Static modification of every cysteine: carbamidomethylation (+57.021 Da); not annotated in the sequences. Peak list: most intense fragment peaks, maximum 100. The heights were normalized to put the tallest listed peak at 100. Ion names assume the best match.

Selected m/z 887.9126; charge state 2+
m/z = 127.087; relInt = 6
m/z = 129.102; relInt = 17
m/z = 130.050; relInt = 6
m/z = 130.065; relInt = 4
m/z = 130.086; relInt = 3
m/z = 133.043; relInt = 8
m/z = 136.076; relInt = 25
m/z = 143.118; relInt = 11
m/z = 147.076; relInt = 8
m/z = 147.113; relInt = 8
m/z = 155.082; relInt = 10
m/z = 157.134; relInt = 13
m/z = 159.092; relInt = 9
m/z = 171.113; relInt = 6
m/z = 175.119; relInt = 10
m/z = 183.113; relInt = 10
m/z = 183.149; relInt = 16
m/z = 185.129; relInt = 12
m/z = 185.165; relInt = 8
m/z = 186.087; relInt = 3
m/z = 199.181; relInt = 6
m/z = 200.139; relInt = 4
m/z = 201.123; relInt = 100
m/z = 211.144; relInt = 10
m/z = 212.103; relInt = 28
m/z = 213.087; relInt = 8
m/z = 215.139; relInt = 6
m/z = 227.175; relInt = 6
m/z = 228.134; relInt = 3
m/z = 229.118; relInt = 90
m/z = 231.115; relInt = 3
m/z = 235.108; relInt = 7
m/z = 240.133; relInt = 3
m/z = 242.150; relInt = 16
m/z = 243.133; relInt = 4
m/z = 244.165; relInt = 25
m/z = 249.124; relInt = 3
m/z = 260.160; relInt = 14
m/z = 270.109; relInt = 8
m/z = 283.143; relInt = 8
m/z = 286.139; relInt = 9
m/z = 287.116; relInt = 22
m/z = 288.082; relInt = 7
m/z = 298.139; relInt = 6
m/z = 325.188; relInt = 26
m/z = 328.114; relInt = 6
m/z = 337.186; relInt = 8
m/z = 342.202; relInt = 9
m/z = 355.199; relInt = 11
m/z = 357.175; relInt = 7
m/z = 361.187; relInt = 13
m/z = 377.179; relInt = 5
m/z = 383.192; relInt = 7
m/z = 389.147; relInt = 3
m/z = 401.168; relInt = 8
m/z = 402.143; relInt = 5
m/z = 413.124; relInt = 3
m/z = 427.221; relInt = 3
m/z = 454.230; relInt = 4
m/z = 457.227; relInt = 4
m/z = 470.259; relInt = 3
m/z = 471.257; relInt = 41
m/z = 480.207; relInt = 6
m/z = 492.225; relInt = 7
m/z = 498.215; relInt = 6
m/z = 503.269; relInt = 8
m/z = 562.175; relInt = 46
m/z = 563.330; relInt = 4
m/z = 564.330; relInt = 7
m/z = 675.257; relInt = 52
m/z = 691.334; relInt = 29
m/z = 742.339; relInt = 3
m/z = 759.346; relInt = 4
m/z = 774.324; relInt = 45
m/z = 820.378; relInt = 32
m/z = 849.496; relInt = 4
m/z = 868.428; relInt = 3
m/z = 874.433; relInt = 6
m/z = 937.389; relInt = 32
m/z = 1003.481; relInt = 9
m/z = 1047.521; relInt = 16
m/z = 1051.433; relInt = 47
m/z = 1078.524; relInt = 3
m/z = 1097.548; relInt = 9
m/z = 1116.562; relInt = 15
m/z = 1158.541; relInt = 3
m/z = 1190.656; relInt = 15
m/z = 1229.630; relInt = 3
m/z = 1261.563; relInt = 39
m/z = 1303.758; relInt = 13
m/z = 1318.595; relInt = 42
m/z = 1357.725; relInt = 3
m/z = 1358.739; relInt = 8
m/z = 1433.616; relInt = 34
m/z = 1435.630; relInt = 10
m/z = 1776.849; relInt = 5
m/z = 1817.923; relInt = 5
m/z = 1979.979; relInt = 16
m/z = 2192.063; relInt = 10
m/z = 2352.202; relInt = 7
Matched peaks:
m/z 287.12: y2
m/z 402.14: y3
m/z 562.18: y4
m/z 675.26: y5
m/z 774.32: y6
m/z 937.39: y7
m/z 1051.43: y8
m/z 1261.56: y10
m/z 1318.60: y11
m/z 1433.62: y12
m/z 229.12: b2
m/z 342.20: b3
m/z 457.23: b4
m/z 201.12: a2
m/z 127.09: internal-GP-CO
m/z 155.08: internal-GP
m/z 183.15: internal-PI-CO
m/z 199.18: internal-LL-CO
m/z 200.14: internal-IN-CO
m/z 211.14: internal-PI
m/z 227.18: internal-LL
m/z 228.13: internal-IN
m/z 270.11: internal-DGP
m/z 286.14: internal-LDG
m/z 325.19: internal-PIN
m/z 377.18: internal-NYV
m/z 383.19: internal-LDGP
m/z 389.15: internal-ICD
m/z 413.12: internal-CDH
m/z 133.04: immonium C(cam)
m/z 136.08: immonium Y
Proposed peptide: DLLDGPINYVICDHM
How sure: very high, 99%
Modifications: only the fixed ones
Share of listed intensity explained: 53%
Bond coverage: 11 of 14
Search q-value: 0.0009
Order not shown by the fragments: D1-L2, P6-I7, H14-M15

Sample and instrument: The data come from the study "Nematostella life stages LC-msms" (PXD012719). Source species: Nematostella vectensis. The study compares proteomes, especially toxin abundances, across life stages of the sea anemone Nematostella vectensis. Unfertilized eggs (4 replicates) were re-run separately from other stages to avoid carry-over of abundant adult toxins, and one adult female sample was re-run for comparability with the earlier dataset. The digestion used trypsin. Data acquired on Q Exactive. Fragment m/z values are singly charged equivalents where a charge could be assigned, and as recorded otherwise.